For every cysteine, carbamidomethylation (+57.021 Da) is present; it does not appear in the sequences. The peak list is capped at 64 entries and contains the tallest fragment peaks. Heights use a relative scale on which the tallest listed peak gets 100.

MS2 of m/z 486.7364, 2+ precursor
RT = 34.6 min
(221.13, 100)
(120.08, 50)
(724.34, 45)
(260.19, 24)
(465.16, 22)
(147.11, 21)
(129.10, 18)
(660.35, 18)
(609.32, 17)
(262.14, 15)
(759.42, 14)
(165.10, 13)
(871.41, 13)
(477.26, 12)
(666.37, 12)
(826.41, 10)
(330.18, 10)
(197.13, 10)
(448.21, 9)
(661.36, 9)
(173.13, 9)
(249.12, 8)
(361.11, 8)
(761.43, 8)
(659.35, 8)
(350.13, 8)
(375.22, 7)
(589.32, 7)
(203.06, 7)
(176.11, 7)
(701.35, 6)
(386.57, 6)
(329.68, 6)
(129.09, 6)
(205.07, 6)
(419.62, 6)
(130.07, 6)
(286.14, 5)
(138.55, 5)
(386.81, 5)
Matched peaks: 147.11 (y1) | 260.19 (y2) | 375.22 (y3) | 609.32 (y5) | 724.34 (y6) | 871.41 (y7) | 249.12 (b2) | 129.10 (y1-H2O) | 221.13 (a2) | 203.06 (DS internal) | 350.13 (FDS internal) | 465.16 (DSFD internal) | 120.08 (Imm-F)
Putative peptide: TFDSFDIK
Confidence: confident, 99%
Modified residues: none
Calculated mass: 971.4600 Da
Precursor error: -1.8 ppm
Explained intensity: 59%
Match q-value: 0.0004
Order taken from the database: S4-F5

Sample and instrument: The proteins underwent trypsin digestion. Spectra were acquired by HCD fragmentation; the instrument was Orbitrap Exploris 480.